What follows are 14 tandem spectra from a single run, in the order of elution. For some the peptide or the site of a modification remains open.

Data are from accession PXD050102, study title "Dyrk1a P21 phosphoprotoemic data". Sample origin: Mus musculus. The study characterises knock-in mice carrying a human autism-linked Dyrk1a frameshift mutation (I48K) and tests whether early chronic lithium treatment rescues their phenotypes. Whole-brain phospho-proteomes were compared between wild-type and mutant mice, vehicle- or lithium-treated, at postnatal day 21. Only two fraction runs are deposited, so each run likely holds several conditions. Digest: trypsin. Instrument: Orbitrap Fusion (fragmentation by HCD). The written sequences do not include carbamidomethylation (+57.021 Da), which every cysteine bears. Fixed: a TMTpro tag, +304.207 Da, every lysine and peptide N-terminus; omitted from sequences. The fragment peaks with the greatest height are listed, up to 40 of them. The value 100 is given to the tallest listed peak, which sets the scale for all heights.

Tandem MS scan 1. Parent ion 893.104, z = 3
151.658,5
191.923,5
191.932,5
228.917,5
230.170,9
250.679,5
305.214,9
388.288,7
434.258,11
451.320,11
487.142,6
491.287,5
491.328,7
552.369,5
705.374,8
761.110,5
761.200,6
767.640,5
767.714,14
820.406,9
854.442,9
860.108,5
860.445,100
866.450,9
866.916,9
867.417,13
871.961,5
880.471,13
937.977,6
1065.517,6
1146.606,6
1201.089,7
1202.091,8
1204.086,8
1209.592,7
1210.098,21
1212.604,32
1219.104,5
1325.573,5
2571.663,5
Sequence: EGVDDQESLRPS(+79.97)N(+0.98)QQASK
Confidence: 50%
Close rivals: EGVDDQESLRPS(+79.97)NQQ(+0.98)ASK (confidence 15%); EGVDDQESLRPS(+79.97)NQ(+0.98)QASK (confidence 15%)
Ions assigned (top candidate):
151.658,5 "n/a"
191.923,5 "n/a"
191.932,5 "n/a"
228.917,5 "n/a"
230.170,9 "n/a"
250.679,5 "n/a"
305.214,9 "whole tag"
388.288,7 "n/a"
434.258,11 "b1"
451.320,11 "y1"
487.142,6 "n/a"
491.287,5 "n/a"
491.328,7 "n/a"
552.369,5 "n/a"
705.374,8 "b4"
761.110,5 "n/a"
761.200,6 "n/a"
767.640,5 "n/a"
767.714,14 "n/a"
820.406,9 "b5"
854.442,9 "n/a"
860.108,5 "n/a"
860.445,100 "prec-H3PO4+++"
866.450,9 "n/a"
866.916,9 "n/a"
867.417,13 "n/a"
871.961,5 "n/a"
880.471,13 "y13-H3PO4++"
937.977,6 "y14-H3PO4++"
1065.517,6 "n/a"
1146.606,6 "y8-H3PO4"
1201.089,7 "n/a"
1202.091,8 "n/a"
1204.086,8 "n/a"
1209.592,7 "n/a"
1210.098,21 "n/a"
1212.604,32 "n/a"
1219.104,5 "n/a"
1325.573,5 "n/a"
2571.663,5 "n/a"

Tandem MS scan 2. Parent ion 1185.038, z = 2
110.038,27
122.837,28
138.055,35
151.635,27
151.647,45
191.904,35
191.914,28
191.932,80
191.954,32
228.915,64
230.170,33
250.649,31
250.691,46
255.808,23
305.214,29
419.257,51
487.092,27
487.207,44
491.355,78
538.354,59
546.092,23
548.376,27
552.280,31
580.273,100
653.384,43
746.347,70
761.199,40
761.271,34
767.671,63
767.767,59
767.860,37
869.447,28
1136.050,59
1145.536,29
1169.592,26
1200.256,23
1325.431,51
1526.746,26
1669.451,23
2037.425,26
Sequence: N(+0.98)CPS(+79.97)PMQTGAATDDSK
Confidence: 75%
Close rivals: -
Ions assigned:
110.038,27 "n/a"
122.837,28 "n/a"
138.055,35 "n/a"
151.635,27 "n/a"
151.647,45 "n/a"
191.904,35 "n/a"
191.914,28 "n/a"
191.932,80 "n/a"
191.954,32 "n/a"
228.915,64 "n/a"
230.170,33 "n/a"
250.649,31 "n/a"
250.691,46 "n/a"
255.808,23 "n/a"
305.214,29 "whole tag"
419.257,51 "n/a"
487.092,27 "n/a"
487.207,44 "n/a"
491.355,78 "n/a"
538.354,59 "y2"
546.092,23 "n/a"
548.376,27 "n/a"
552.280,31 "a2"
580.273,100 "b2"
653.384,43 "y3"
746.347,70 "b4-H3PO4"
761.199,40 "n/a"
761.271,34 "n/a"
767.671,63 "n/a"
767.767,59 "n/a"
767.860,37 "n/a"
869.447,28 "y5"
1136.050,59 "prec-H3PO4++"
1145.536,29 "n/a"
1169.592,26 "y9"
1200.256,23 "n/a"
1325.431,51 "n/a"
1526.746,26 "n/a"
1669.451,23 "n/a"
2037.425,26 "n/a"

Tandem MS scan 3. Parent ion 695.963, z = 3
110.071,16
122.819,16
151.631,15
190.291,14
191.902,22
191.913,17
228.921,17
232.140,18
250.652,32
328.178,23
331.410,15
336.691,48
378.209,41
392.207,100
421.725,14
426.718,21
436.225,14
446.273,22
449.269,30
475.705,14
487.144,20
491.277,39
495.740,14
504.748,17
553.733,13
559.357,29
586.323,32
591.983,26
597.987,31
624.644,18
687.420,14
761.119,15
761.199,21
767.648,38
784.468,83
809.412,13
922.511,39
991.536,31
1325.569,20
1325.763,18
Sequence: GSHS(+79.97)QS(+79.97)SS(+79.97)PGALTLGR
Confidence: 70%
Close rivals: GSHS(+79.97)QSS(+79.97)S(+79.97)PGALTLGR (confidence 20%); GSHS(+79.97)QS(+79.97)S(+79.97)SPGALTLGR (confidence 10%)
The peaks do not settle the modification site.
Ions assigned (top candidate):
110.071,16 "imm. H"
122.819,16 "n/a"
151.631,15 "n/a"
190.291,14 "n/a"
191.902,22 "n/a"
191.913,17 "n/a"
228.921,17 "n/a"
232.140,18 "y2"
250.652,32 "n/a"
328.178,23 "b4-H3PO4++"
331.410,15 "n/a"
336.691,48 "n/a"
378.209,41 "n/a"
392.207,100 "b5-H3PO4++"
421.725,14 "n/a"
426.718,21 "n/a"
436.225,14 "n/a"
446.273,22 "y4"
449.269,30 "b2"
475.705,14 "b6-H3PO4++"
487.144,20 "n/a"
491.277,39 "n/a"
495.740,14 "n/a"
504.748,17 "n/a"
553.733,13 "n/a"
559.357,29 "y5"
586.323,32 "b3"
591.983,26 "n/a"
597.987,31 "n/a"
624.644,18 "n/a"
687.420,14 "y7"
761.119,15 "n/a"
761.199,21 "n/a"
767.648,38 "n/a"
784.468,83 "y8"
809.412,13 "n/a"
922.511,39 "n/a"
991.536,31 "n/a"
1325.569,20 "n/a"
1325.763,18 "n/a"

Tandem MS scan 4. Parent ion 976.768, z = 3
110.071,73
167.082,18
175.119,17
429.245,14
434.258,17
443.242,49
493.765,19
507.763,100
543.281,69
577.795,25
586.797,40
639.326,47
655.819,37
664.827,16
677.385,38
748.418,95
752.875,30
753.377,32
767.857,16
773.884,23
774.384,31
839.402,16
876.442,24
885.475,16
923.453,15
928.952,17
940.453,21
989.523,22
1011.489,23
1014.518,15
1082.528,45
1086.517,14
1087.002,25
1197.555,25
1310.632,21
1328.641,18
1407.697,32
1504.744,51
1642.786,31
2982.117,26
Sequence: ENEAQLPHHGEPPDEADLS(+79.97)PQSF
Confidence: 55%
Close rivals: -
Ions assigned:
110.071,73 "imm. H"
167.082,18 "n/a"
175.119,17 "n/a"
429.245,14 "n/a"
434.258,17 "b1"
443.242,49 "n/a"
493.765,19 "n/a"
507.763,100 "n/a"
543.281,69 "n/a"
577.795,25 "n/a"
586.797,40 "n/a"
639.326,47 "n/a"
655.819,37 "n/a"
664.827,16 "n/a"
677.385,38 "n/a"
748.418,95 "n/a"
752.875,30 "n/a"
753.377,32 "n/a"
767.857,16 "n/a"
773.884,23 "b11++"
774.384,31 "b11++ M+1"
839.402,16 "n/a"
876.442,24 "b5"
885.475,16 "n/a"
923.453,15 "n/a"
928.952,17 "n/a"
940.453,21 "n/a"
989.523,22 "b6"
1011.489,23 "n/a"
1014.518,15 "n/a"
1082.528,45 "n/a"
1086.517,14 "n/a"
1087.002,25 "n/a"
1197.555,25 "n/a"
1310.632,21 "n/a"
1328.641,18 "n/a"
1407.697,32 "n/a"
1504.744,51 "n/a"
1642.786,31 "n/a"
2982.117,26 "n/a"

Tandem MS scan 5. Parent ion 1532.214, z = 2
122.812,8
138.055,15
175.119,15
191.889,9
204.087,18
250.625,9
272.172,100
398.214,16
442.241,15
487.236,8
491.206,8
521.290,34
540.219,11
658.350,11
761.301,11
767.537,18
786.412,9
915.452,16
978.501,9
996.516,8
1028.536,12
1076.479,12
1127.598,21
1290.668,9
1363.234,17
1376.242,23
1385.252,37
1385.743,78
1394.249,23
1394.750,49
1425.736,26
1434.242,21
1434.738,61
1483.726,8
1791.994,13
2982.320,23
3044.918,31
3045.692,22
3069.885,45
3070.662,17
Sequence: TDHGAEIVYKS(+79.97)PVVS(+79.97)GDTS(+79.97)PR
Confidence: 95%
Close rivals: -
Elemental formula: C111[13C]14H204N29[15N]4O49P3; Share of listed intensity explained: 31%; Stretches of unproven order: T1-D2, G4-A5, K10-D17, T18-S19
Ions assigned:
122.812,8 "n/a"
138.055,15 "n/a"
175.119,15 "y1"
191.889,9 "n/a"
204.087,18 "n/a"
250.625,9 "n/a"
272.172,100 "y2"
398.214,16 "n/a"
442.241,15 "y4-H3PO4"
487.236,8 "n/a"
491.206,8 "n/a"
521.290,34 "b2"
540.219,11 "y4"
658.350,11 "b3"
761.301,11 "n/a"
767.537,18 "n/a"
786.412,9 "b5"
915.452,16 "b6"
978.501,9 "n/a"
996.516,8 "n/a"
1028.536,12 "b7"
1076.479,12 "y10-H3PO4"
1127.598,21 "b8"
1290.668,9 "b9"
1363.234,17 "n/a"
1376.242,23 "n/a"
1385.252,37 "n/a"
1385.743,78 "n/a"
1394.249,23 "n/a"
1394.750,49 "n/a"
1425.736,26 "n/a"
1434.242,21 "n/a"
1434.738,61 "n/a"
1483.726,8 "n/a"
1791.994,13 "b11-H3PO4"
2982.320,23 "n/a"
3044.918,31 "n/a"
3045.692,22 "n/a"
3069.885,45 "n/a"
3070.662,17 "n/a"

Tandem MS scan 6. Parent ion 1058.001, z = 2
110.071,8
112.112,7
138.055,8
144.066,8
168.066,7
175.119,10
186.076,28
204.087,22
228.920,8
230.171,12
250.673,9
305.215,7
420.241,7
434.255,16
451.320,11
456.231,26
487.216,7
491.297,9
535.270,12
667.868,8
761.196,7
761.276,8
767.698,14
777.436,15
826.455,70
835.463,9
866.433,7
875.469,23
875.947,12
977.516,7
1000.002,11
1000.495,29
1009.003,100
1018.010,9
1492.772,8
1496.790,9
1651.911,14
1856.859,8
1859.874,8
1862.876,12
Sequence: DDISEIQS(+79.97)LASDHSGR as its M+1 isotope
Confidence: 40%
Close rivals: DDISEIQSLAS(+79.97)DHSGR as its M+1 isotope (confidence 30%)
The peaks do not settle the modification site.
Ions assigned (top candidate):
110.071,8 "imm. H"
112.112,7 "n/a"
138.055,8 "n/a"
144.066,8 "n/a"
168.066,7 "n/a"
175.119,10 "y1"
186.076,28 "n/a"
204.087,22 "n/a"
228.920,8 "n/a"
230.171,12 "n/a"
250.673,9 "n/a"
305.215,7 "whole tag"
420.241,7 "b1"
434.255,16 "n/a"
451.320,11 "n/a"
456.231,26 "y4"
487.216,7 "n/a"
491.297,9 "n/a"
535.270,12 "b2"
667.868,8 "n/a"
761.196,7 "n/a"
761.276,8 "n/a"
767.698,14 "n/a"
777.436,15 "n/a"
826.455,70 "n/a"
835.463,9 "n/a"
866.433,7 "n/a"
875.469,23 "n/a"
875.947,12 "n/a"
977.516,7 "b6"
1000.002,11 "n/a"
1000.495,29 "n/a"
1009.003,100 "n/a"
1018.010,9 "n/a"
1492.772,8 "n/a"
1496.790,9 "n/a"
1651.911,14 "n/a"
1856.859,8 "n/a"
1859.874,8 "n/a"
1862.876,12 "n/a"

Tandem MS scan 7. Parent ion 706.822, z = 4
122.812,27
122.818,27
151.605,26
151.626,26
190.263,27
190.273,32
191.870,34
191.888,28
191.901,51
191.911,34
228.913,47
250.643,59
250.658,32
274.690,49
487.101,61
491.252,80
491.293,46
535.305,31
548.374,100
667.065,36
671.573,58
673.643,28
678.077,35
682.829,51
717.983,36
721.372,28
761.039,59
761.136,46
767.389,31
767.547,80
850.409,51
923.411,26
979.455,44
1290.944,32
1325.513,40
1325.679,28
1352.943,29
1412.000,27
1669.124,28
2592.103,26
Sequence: none found

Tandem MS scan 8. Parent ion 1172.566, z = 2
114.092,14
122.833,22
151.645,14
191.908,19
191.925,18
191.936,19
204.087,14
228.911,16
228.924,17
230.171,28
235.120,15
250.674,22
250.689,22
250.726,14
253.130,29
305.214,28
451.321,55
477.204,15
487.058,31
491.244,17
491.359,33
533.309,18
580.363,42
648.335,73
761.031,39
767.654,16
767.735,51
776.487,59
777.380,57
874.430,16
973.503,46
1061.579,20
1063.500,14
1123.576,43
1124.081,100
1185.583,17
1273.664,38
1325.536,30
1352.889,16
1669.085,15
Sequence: PMDEPVPDSES(+79.97)PVEK
Confidence: 85%
Close rivals: PMDEPVPDS(+79.97)ESPVEK (confidence 15%)
The peaks do not settle the modification site.
Elemental formula: C86[13C]14H161N18[15N]4O37PS; Share of listed intensity explained: 52%; Termini: one end was not made by the enzyme; Stretches of unproven order: P1-M2, P7-D8, S9-S11, P12-V13
Ions assigned (top candidate):
114.092,14 "n/a"
122.833,22 "n/a"
151.645,14 "n/a"
191.908,19 "n/a"
191.925,18 "n/a"
191.936,19 "n/a"
204.087,14 "n/a"
228.911,16 "n/a"
228.924,17 "n/a"
230.171,28 "n/a"
235.120,15 "n/a"
250.674,22 "n/a"
250.689,22 "n/a"
250.726,14 "n/a"
253.130,29 "n/a"
305.214,28 "whole tag"
451.321,55 "y1"
477.204,15 "n/a"
487.058,31 "n/a"
491.244,17 "n/a"
491.359,33 "n/a"
533.309,18 "b2"
580.363,42 "y2"
648.335,73 "b3"
761.031,39 "n/a"
767.654,16 "n/a"
767.735,51 "n/a"
776.487,59 "y4"
777.380,57 "b4"
874.430,16 "b5"
973.503,46 "b6"
1061.579,20 "y7-H3PO4"
1063.500,14 "n/a"
1123.576,43 "prec-H3PO4++"
1124.081,100 "prec-H3PO4++ M+1"
1185.583,17 "b8"
1273.664,38 "y9-H3PO4"
1325.536,30 "n/a"
1352.889,16 "n/a"
1669.085,15 "n/a"

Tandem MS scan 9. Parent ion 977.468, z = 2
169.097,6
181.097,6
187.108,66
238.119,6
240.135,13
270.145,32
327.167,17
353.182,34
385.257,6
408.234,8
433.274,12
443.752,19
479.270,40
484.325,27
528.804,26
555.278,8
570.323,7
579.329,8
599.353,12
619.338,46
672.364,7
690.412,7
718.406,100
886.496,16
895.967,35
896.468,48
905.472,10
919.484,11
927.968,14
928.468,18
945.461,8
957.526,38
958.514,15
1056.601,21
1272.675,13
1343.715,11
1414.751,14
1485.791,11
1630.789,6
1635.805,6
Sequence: QADVPAAVTDAAATT(+79.97)PA
Confidence: 95%
Close rivals: -
Elemental formula: C74[13C]7H134N19[15N]2O32P; Share of listed intensity explained: 51%; Termini: one end was not made by the enzyme; Stretches of unproven order: A2-D3, P5-A6, T9-D10, T14-T15, P16-A17
Ions assigned:
169.097,6 "y2-H2O"
181.097,6 "n/a"
187.108,66 "y2"
238.119,6 "n/a"
240.135,13 "int(PAA)"
270.145,32 "y3-H3PO4"
327.167,17 "n/a"
353.182,34 "n/a"
385.257,6 "n/a"
408.234,8 "n/a"
433.274,12 "b1"
443.752,19 "n/a"
479.270,40 "n/a"
484.325,27 "n/a"
528.804,26 "n/a"
555.278,8 "int(PAAVTD)"
570.323,7 "n/a"
579.329,8 "n/a"
599.353,12 "n/a"
619.338,46 "b3"
672.364,7 "n/a"
690.412,7 "a4"
718.406,100 "b4"
886.496,16 "b6"
895.967,35 "n/a"
896.468,48 "n/a"
905.472,10 "n/a"
919.484,11 "n/a"
927.968,14 "n/a"
928.468,18 "n/a"
945.461,8 "n/a"
957.526,38 "b7"
958.514,15 "n/a"
1056.601,21 "b8"
1272.675,13 "b10"
1343.715,11 "b11"
1414.751,14 "b12"
1485.791,11 "b13"
1630.789,6 "n/a"
1635.805,6 "n/a"

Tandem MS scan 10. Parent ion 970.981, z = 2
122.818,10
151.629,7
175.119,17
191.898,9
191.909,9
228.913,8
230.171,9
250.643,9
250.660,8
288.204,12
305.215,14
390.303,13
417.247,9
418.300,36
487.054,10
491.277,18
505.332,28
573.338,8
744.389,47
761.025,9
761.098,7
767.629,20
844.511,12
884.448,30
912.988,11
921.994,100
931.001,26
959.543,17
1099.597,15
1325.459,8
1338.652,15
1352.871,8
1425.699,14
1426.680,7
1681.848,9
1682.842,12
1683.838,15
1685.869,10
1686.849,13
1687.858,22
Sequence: LSPIEDAS(+79.97)PTEELR
Confidence: 99%
Close rivals: -
Elemental formula: C74[13C]7H135N18[15N]2O32P; Share of listed intensity explained: 57%; Termini: one end was not made by the enzyme; Stretches of unproven order: P3-E5, A7-S8, P9-E11
Ions assigned:
122.818,10 "n/a"
151.629,7 "n/a"
175.119,17 "y1"
191.898,9 "n/a"
191.909,9 "n/a"
228.913,8 "n/a"
230.171,9 "n/a"
250.643,9 "n/a"
250.660,8 "n/a"
288.204,12 "y2"
305.215,14 "whole tag"
390.303,13 "a1"
417.247,9 "y3"
418.300,36 "b1"
487.054,10 "n/a"
491.277,18 "n/a"
505.332,28 "b2"
573.338,8 "n/a"
744.389,47 "y6"
761.025,9 "n/a"
761.098,7 "n/a"
767.629,20 "n/a"
844.511,12 "b5"
884.448,30 "y8-H3PO4"
912.988,11 "n/a"
921.994,100 "prec-H3PO4++"
931.001,26 "n/a"
959.543,17 "b6"
1099.597,15 "b8-H3PO4"
1325.459,8 "n/a"
1338.652,15 "y12-H3PO4"
1352.871,8 "n/a"
1425.699,14 "y13-H3PO4"
1426.680,7 "n/a"
1681.848,9 "n/a"
1682.842,12 "n/a"
1683.838,15 "n/a"
1685.869,10 "n/a"
1686.849,13 "n/a"
1687.858,22 "n/a"

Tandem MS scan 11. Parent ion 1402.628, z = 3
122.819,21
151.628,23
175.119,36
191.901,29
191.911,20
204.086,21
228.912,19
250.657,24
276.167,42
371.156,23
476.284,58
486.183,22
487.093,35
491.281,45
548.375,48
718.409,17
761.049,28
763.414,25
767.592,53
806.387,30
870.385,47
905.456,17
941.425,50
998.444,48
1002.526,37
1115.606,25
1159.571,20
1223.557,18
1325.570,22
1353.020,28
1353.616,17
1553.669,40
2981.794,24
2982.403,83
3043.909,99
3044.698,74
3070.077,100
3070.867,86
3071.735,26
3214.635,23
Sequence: SM(+15.99)SEDAGPQESNPSADDFTSESTSDVLNTS(+79.97)LETVTR as its M+1 isotope
Confidence: 65%
Close rivals: SM(+15.99)SEDAGPQESNPSADDFTSESTSDVLNT(+79.97)SLETVTR as its M+1 isotope (confidence 25%)
The peaks do not settle the modification site.
Ions assigned (top candidate):
122.819,21 "n/a"
151.628,23 "n/a"
175.119,36 "y1"
191.901,29 "n/a"
191.911,20 "n/a"
204.086,21 "n/a"
228.912,19 "n/a"
250.657,24 "n/a"
276.167,42 "y2"
371.156,23 "int(PSAD)"
476.284,58 "y4"
486.183,22 "int(PSADD)"
487.093,35 "n/a"
491.281,45 "n/a"
548.375,48 "n/a"
718.409,17 "y6"
761.049,28 "n/a"
763.414,25 "n/a"
767.592,53 "n/a"
806.387,30 "b5-CH4SO"
870.385,47 "b5"
905.456,17 "n/a"
941.425,50 "b6"
998.444,48 "b7"
1002.526,37 "y9-H3PO4"
1115.606,25 "y10-H3PO4"
1159.571,20 "n/a"
1223.557,18 "b9"
1325.570,22 "n/a"
1353.020,28 "n/a"
1353.616,17 "n/a"
1553.669,40 "b12"
2981.794,24 "n/a"
2982.403,83 "n/a"
3043.909,99 "n/a"
3044.698,74 "n/a"
3070.077,100 "n/a"
3070.867,86 "n/a"
3071.735,26 "n/a"
3214.635,23 "n/a"

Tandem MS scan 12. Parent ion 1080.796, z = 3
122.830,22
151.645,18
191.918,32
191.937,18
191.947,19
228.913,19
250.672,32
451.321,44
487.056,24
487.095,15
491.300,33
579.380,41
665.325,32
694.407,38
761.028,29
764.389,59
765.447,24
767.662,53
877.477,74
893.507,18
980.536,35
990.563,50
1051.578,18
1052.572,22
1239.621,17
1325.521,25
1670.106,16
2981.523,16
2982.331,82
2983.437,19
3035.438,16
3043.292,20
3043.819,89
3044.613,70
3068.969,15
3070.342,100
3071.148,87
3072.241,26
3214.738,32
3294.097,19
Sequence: DNMVLIDS(+79.97)DDES(+79.97)DSGMASQADQK as its M+1 isotope
Confidence: 55%
Close rivals: DNMVLIDS(+79.97)DDESDS(+79.97)GMASQADQK as its M+1 isotope (confidence 35%); DNMVLIDSDDES(+79.97)DS(+79.97)GMASQADQK as its M+1 isotope (confidence 5%)
The peaks do not settle the modification site.
Ions assigned (top candidate):
122.830,22 "n/a"
151.645,18 "n/a"
191.918,32 "n/a"
191.937,18 "n/a"
191.947,19 "n/a"
228.913,19 "n/a"
250.672,32 "n/a"
451.321,44 "y1"
487.056,24 "n/a"
487.095,15 "n/a"
491.300,33 "n/a"
579.380,41 "y2"
665.325,32 "b3"
694.407,38 "y3"
761.028,29 "n/a"
764.389,59 "b4"
765.447,24 "y4"
767.662,53 "n/a"
877.477,74 "b5"
893.507,18 "y5"
980.536,35 "y6"
990.563,50 "b6"
1051.578,18 "y7"
1052.572,22 "y7 M+1"
1239.621,17 "y9"
1325.521,25 "n/a"
1670.106,16 "n/a"
2981.523,16 "n/a"
2982.331,82 "n/a"
2983.437,19 "n/a"
3035.438,16 "n/a"
3043.292,20 "n/a"
3043.819,89 "n/a"
3044.613,70 "n/a"
3068.969,15 "n/a"
3070.342,100 "n/a"
3071.148,87 "n/a"
3072.241,26 "n/a"
3214.738,32 "n/a"
3294.097,19 "n/a"

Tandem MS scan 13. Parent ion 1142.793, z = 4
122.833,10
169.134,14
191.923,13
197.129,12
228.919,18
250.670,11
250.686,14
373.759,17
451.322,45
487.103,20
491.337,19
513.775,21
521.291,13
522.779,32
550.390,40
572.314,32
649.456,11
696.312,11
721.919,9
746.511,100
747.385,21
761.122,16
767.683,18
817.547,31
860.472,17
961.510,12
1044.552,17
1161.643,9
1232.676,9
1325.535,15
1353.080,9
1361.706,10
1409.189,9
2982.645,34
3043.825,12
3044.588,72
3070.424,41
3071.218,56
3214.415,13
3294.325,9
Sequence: SEPELTTVAEVDESNGEEKS(+79.97)EPVS(+79.97)ET(+79.97)EAPVVK
Confidence: 20%
Close rivals: SEPELTTVAEVDES(+79.97)NGEEKSEPVS(+79.97)ET(+79.97)EAPVVK (confidence 20%); SEPELTTVAEVDES(+79.97)NGEEKS(+79.97)EPVS(+79.97)ETEAPVVK (confidence 20%); SEPELTTVAEVDES(+79.97)NGEEKS(+79.97)EPVSET(+79.97)EAPVVK (confidence 20%)
The peaks do not settle the modification site.
Ions assigned (top candidate):
122.833,10 "n/a"
169.134,14 "n/a"
191.923,13 "n/a"
197.129,12 "n/a"
228.919,18 "n/a"
250.670,11 "n/a"
250.686,14 "n/a"
373.759,17 "y4++"
451.322,45 "y1"
487.103,20 "n/a"
491.337,19 "n/a"
513.775,21 "n/a"
521.291,13 "b2"
522.779,32 "n/a"
550.390,40 "y2"
572.314,32 "n/a"
649.456,11 "y3"
696.312,11 "n/a"
721.919,9 "n/a"
746.511,100 "y4"
747.385,21 "b4"
761.122,16 "n/a"
767.683,18 "n/a"
817.547,31 "y5"
860.472,17 "b5"
961.510,12 "b6"
1044.552,17 "b7-H2O"
1161.643,9 "b8"
1232.676,9 "b9"
1325.535,15 "n/a"
1353.080,9 "n/a"
1361.706,10 "b10"
1409.189,9 "n/a"
2982.645,34 "n/a"
3043.825,12 "n/a"
3044.588,72 "n/a"
3070.424,41 "n/a"
3071.218,56 "n/a"
3214.415,13 "n/a"
3294.325,9 "n/a"

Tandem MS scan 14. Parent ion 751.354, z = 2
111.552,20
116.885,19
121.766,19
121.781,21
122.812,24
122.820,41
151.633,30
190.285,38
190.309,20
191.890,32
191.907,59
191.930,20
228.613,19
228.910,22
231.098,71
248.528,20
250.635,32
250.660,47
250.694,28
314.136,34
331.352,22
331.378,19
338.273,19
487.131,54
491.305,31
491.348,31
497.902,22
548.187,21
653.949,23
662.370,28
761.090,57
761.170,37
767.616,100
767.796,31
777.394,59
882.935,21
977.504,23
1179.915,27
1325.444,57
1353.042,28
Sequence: ELDDISLT(+79.97)PD
Confidence: 98%
Close rivals: -
Elemental formula: C55[13C]7H102N11[15N]2O27P; Share of listed intensity explained: 16%; Termini: one end was not made by the enzyme; Stretches of unproven order: E1-D3, I5-S6, L7-T8, P9-D10
Ions assigned:
111.552,20 "n/a"
116.885,19 "n/a"
121.766,19 "n/a"
121.781,21 "n/a"
122.812,24 "n/a"
122.820,41 "n/a"
151.633,30 "n/a"
190.285,38 "n/a"
190.309,20 "n/a"
191.890,32 "n/a"
191.907,59 "n/a"
191.930,20 "n/a"
228.613,19 "n/a"
228.910,22 "n/a"
231.098,71 "y2"
248.528,20 "n/a"
250.635,32 "n/a"
250.660,47 "n/a"
250.694,28 "n/a"
314.136,34 "y3-H3PO4"
331.352,22 "n/a"
331.378,19 "n/a"
338.273,19 "n/a"
487.131,54 "n/a"
491.305,31 "n/a"
491.348,31 "n/a"
497.902,22 "n/a"
548.187,21 "n/a"
653.949,23 "n/a"
662.370,28 "b3"
761.090,57 "n/a"
761.170,37 "n/a"
767.616,100 "n/a"
767.796,31 "n/a"
777.394,59 "b4"
882.935,21 "n/a"
977.504,23 "b6"
1179.915,27 "n/a"
1325.444,57 "n/a"
1353.042,28 "n/a"